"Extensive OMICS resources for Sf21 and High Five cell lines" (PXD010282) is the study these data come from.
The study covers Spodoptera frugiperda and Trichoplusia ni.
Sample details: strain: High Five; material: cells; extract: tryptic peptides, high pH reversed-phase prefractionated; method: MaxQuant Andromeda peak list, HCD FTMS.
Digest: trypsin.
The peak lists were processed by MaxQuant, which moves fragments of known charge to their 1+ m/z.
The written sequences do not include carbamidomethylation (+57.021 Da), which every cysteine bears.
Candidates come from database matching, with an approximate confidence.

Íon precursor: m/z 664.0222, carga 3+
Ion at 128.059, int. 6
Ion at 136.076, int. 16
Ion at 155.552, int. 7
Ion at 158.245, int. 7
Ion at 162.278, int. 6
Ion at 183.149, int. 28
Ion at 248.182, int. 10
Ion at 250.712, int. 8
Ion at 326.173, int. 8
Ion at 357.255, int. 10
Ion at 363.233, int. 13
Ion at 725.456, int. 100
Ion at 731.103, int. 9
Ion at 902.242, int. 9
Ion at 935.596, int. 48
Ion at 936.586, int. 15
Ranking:
- TSNFDDVYLPLPALSPLK, 0.60
Peak identities: 136.08 = immonium Y, 357.26 = y3, 363.23 = y7^2, 725.46 = y7, 935.60 = y9